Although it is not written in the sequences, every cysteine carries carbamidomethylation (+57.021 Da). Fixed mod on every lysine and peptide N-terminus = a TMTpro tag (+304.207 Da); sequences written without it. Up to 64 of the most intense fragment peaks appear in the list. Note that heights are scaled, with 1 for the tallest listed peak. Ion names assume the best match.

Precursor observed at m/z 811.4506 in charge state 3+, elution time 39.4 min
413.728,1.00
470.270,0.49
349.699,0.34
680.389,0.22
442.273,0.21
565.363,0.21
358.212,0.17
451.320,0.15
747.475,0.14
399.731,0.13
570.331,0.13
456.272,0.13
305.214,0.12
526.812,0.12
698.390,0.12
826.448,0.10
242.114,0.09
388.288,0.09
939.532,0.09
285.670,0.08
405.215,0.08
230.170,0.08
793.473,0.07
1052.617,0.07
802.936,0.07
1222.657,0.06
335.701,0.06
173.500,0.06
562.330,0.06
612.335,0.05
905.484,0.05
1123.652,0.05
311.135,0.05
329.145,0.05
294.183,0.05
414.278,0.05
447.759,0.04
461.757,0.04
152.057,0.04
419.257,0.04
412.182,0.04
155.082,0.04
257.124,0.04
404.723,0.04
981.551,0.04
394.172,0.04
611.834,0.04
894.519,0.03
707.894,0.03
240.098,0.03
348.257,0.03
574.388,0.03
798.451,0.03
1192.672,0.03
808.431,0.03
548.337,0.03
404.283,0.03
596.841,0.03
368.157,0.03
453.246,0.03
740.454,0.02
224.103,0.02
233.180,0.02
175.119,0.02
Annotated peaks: y1 at 451.32; y2 at 565.36; y3 at 680.39; y4 at 793.47; y5 at 894.52; y5²⁺ at 447.76; y6 at 981.55; y9 at 1222.66; y9²⁺ at 611.83; b1 at 442.27; b2 at 570.33; b2²⁺ at 285.67; b3 at 698.39; b3²⁺ at 349.70; b4 at 826.45; b4²⁺ at 413.73; b5 at 939.53; b5²⁺ at 470.27; b6 at 1052.62; b6²⁺ at 526.81; b7 at 1123.65; b7²⁺ at 562.33; y2-NH3 at 548.34; b4-H2O at 808.43; b4-H2O²⁺ at 404.72; b4-NH3²⁺ at 405.22; b5-NH3²⁺ at 461.76; b8-H2O at 1192.67; b8-H2O²⁺ at 596.84; a1 at 414.28; a4 at 798.45; internal PG at 155.08; internal SPG-H2O at 224.10; internal SPG at 242.11; internal QQ at 257.12; internal SPGS at 329.15; tag ion at 305.21; y9²⁺ 13C at 612.34
Possible sequences:
1) HQQQLLASPGSSTIDNK | 0.99
Modified residues: only the fixed ones | Theoretical neutral mass: 2431.3316 Da | Mass error: -0.7 ppm | Explained intensity: 75% | Cleavages seen: 14 of 16 | Source protein: Exportin-4 (Xpo4, A0ABK0LER7) | Position in protein: 639-655 | Measured neutral mass: 2431.330 Da

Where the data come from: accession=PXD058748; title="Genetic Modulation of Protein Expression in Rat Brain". Taxon: Rattus norvegicus. Conditions of this sample: material: whole brain. The digesting enzyme was trypsin. The measurements used Orbitrap Fusion as the mass spectrometer and HCD for fragmentation.